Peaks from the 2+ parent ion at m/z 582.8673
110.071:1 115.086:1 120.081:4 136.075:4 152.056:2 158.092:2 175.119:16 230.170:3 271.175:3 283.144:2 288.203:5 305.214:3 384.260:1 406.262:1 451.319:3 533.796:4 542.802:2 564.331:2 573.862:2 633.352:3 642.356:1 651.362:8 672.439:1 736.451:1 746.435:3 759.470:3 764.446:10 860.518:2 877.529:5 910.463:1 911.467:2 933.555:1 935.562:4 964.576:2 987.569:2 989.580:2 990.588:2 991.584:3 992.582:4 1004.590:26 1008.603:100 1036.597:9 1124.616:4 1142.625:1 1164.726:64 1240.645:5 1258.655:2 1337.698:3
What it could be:
1. [TMTpro]-TSASIILR (0.99)
Molecular formula: C45[13C]7H94N12[15N]2O15 | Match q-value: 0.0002 | Order not fixed by the main ion series: none
Peaks accounted for: y1-NH3 (158.092), y1 (175.119), y2-NH3 (271.175), y2 (288.203), cleaved tag (305.214), y3-NH3 (384.260), b1 (406.262), b3 (564.331), p-H2O^2 (573.862), b4-H2O (633.352), b4 (651.362), y6 (672.439), a5 (736.451), b5-H2O (746.435), y7 (759.470), b5 (764.446), b6 (877.529), p (1164.726)

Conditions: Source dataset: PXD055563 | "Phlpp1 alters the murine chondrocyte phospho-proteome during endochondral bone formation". Organism of origin: Mus musculus. Conditions of this sample: material: chondrocytes; extract: phosphopeptide enriched (Fe-NTA); fraction: 08. Digestion protease: trypsin. Measurements were performed with Orbitrap Fusion Lumos as the instrument.